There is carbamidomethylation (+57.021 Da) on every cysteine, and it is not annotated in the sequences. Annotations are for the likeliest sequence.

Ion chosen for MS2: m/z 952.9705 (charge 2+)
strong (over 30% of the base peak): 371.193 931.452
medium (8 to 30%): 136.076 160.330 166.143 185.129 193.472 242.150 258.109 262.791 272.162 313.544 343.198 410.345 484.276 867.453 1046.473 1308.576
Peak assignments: b2 (185.129), b3 (242.150), internal AGE (258.109), a4 (343.198), b4 (371.193), b5 (484.276)
Best match: IAGEITDFDPIEVM[+15.9949]NPK
Confidence in the match: probable
Mods: oxidation on M14; Theoretical neutral mass: 1903.9237 Da; Precursor mass error: +1.4 ppm; Share of listed intensity explained: 44%; Bond coverage: 4 of 16; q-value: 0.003; From protein: 3-oxoacyl-[acyl-carrier-protein] synthase 2 (RGC53_01355, A0AAW8XBK7); Residues: 48-64; Taxon: Helicobacter pylori; Observed mass: 1903.926 Da; Order not fixed by the main ion series: I1-A2, T6-K17

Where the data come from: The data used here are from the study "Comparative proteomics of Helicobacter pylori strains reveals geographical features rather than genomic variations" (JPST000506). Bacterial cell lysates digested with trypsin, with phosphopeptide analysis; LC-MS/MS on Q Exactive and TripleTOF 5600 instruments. Recorded for this sample: organism: Helicobacter pylori. Digestion: trypsin.